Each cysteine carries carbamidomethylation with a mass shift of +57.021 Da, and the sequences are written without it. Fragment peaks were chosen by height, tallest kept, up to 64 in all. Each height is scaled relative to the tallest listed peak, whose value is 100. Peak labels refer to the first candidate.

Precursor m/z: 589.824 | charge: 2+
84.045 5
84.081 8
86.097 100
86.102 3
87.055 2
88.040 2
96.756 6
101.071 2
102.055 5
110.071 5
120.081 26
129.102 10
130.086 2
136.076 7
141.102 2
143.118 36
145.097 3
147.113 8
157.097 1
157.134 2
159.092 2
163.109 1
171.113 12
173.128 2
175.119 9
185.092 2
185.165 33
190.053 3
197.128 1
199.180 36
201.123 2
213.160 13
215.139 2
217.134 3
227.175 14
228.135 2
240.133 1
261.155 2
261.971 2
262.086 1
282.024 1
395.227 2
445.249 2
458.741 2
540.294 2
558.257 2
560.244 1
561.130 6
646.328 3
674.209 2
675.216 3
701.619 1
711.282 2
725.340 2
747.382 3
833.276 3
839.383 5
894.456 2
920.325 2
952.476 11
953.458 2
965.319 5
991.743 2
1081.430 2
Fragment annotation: 147.113 y1, 395.227 y3, 725.340 y6, 839.383 y7, 952.476 y8, 227.175 b2, 129.102 y1-H2O, 130.086 y1-NH3, 199.180 a2, 228.135 LN internal, 84.045 immonium Q-NH3, 84.081 immonium K-NH3, 86.097 immonium L/I, 87.055 immonium N, 88.040 immonium D, 101.071 immonium Q, 120.081 immonium F
Putative IDs:
1) LILNSQDFTK | very high, 98%
Molecular formula: C53H87N13O17; Bond coverage: 5 of 9; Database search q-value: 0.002; From protein: Uncharacterized protein (TRIADDRAFT_20566, B3RPJ2); Position in protein: 9-18

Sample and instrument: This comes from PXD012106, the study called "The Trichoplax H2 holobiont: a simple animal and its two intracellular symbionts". The sample derives from Trichoplax sp. H2. Metaproteomics of whole Trichoplax H2 animals hosting two intracellular bacterial symbionts. Pooled samples of 10 or 30 individuals were analysed to characterise symbiont physiology. No experimental contrast between conditions is designed. The protease here was trypsin. For these measurements the instrument was Q Exactive and fragmentation was done by HCD.